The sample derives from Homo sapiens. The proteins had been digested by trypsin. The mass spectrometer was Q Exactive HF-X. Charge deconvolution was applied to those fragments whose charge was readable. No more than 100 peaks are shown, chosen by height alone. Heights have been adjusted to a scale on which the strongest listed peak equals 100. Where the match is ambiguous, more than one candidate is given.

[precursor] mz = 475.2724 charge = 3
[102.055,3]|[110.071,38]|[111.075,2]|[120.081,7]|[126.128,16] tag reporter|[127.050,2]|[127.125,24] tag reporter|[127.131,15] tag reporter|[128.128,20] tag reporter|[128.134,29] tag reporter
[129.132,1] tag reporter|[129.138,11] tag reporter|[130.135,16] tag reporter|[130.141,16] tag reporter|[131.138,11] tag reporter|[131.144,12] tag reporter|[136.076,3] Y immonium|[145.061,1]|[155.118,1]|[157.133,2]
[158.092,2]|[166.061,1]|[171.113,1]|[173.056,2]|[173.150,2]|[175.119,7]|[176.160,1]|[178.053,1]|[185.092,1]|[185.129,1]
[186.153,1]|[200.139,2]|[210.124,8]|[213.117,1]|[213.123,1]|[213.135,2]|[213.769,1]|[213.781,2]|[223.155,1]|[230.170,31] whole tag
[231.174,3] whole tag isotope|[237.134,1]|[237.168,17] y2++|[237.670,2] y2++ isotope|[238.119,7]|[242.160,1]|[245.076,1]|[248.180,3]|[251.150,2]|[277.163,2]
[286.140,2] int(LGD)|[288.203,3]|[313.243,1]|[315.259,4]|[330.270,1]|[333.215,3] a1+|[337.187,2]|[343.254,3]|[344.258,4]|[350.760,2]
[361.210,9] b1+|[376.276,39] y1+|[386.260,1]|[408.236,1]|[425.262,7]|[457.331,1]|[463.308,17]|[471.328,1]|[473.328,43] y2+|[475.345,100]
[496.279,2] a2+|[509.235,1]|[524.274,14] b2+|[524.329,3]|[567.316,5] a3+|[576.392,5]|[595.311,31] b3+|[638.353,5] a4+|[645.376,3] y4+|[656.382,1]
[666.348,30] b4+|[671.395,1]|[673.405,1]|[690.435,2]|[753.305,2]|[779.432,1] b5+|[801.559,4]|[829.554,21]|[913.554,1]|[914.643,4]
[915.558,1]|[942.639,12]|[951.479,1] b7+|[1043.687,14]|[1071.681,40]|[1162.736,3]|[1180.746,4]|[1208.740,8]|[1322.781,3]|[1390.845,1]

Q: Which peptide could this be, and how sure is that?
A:
1) (+229.16)-MYAALGDPK(+229.16), 99%